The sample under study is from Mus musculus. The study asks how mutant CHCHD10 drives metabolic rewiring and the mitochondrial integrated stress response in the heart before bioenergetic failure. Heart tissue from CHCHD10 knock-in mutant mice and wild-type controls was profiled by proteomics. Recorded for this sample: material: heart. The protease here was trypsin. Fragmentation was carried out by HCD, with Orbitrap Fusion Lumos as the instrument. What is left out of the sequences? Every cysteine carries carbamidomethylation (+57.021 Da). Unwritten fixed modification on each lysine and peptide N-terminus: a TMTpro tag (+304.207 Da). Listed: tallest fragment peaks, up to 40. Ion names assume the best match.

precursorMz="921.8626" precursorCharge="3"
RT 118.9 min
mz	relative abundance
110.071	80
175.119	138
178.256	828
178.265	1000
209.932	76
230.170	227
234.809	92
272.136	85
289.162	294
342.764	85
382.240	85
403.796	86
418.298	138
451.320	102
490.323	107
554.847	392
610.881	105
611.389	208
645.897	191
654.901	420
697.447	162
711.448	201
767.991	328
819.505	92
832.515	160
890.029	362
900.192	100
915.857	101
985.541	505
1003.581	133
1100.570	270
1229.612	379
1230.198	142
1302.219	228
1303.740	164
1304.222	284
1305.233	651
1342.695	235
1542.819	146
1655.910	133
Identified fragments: y1 = 175.12, y2-NH3 = 272.14, y2 = 289.16, b1 = 418.30, b3^2 = 490.32, b4^2 = 554.85, b5^2 = 611.39, b6-H2O^2 = 645.90, b6^2 = 654.90, b7^2 = 711.45, b8^2 = 767.99, b9^2 = 832.52, b10^2 = 890.03, prec-H2O^3 = 915.86, y8 = 985.54, b12^2 = 1003.58, y9 = 1100.57, y10 = 1229.61, y11 = 1342.70, y13 = 1542.82, y14 = 1655.91
Peptide call: LKEEISLLEDLNQVIENR
Posterior probability: 0.99
Modifications: only the fixed ones | Precursor mass error: -0.6 ppm | Bonds covered: 12 of 17 | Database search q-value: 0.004 | From protein: Sarcalumenin (Srl, Q7TQ48) | Protein positions: 307-324 | Measured neutral mass: 2762.566 Da